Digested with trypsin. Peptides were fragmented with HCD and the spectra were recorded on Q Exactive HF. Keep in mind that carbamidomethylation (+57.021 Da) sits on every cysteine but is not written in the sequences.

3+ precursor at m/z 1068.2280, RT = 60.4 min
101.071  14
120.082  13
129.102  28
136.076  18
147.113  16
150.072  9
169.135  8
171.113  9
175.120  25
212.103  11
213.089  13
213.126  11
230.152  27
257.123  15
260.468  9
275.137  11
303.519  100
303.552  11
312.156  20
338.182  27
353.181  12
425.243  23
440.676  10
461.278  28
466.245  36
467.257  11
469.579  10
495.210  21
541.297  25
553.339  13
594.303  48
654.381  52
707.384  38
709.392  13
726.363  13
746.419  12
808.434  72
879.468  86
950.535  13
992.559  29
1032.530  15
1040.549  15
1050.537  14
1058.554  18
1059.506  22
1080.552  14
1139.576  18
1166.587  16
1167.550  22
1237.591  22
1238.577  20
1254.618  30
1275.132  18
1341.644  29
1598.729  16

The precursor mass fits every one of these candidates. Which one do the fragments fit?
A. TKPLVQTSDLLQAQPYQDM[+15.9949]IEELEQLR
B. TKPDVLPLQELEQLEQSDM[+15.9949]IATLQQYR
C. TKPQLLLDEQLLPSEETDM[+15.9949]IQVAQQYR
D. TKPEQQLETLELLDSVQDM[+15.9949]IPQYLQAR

TKPDVLPLQELEQLEQSDM[+15.9949]IATLQQYR (B).

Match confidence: 90%
Ions assigned:
ion	m/z
y1	175.120
y2	338.182
y3	466.245
y4	594.303
y5	707.384
y6	808.434
y7	879.468
y9	1139.576
y10	1254.618
y11	1341.644
y13	1598.729
y21(2+)	1275.132
b2	230.152
b5	541.297
b6	654.381
b13(2+)	746.419
b18(2+)	1032.530
y10-NH3	1237.591
y12-H2O(2+)	726.363
b2-NH3	213.126
int(PD)	213.089
int(QQ)	257.123
int(PDV)	312.156
int(PDVL)	425.243
Imm-Q	101.071
Imm-Y	136.076